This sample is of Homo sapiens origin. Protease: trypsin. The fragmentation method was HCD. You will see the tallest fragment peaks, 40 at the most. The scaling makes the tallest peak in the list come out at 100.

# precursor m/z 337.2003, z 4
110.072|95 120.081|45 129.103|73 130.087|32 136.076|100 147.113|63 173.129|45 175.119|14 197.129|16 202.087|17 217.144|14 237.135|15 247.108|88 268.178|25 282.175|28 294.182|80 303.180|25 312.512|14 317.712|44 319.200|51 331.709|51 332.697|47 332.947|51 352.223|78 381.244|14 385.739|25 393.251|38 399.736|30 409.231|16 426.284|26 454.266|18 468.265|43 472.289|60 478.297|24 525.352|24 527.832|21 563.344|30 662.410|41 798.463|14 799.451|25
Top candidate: QYVVRAVHVFK
Confidence in the match: very strong
Also possible: none in contention
Modified residues: none
Molecular formula: C64H100N18O14
Calculated monoisotopic mass: 1344.7666 Da
Share of listed intensity explained: 62%
From protein: E3 ubiquitin-protein ligase RNF34 (RNF34, Q969K3)
Residues: 361-371
Taxon: Homo sapiens
Neutral mass: 1344.772 Da
Marked peaks:
110.072	H immonium
120.081	F immonium
129.103	y1-H2O
130.087	y1-NH3
136.076	Y immonium
147.113	y1
197.129	y3++
237.135	internal VH
294.182	y2
319.200	y8+++
332.697	prec-H2O++++
332.947	prec-NH3++++
352.223	y9+++
393.251	y3
399.736	b7-H2O++
426.284	internal VVRA
468.265	b8-H2O++
478.297	y8++
527.832	y9++
798.463	b7-H2O
799.451	b7-NH3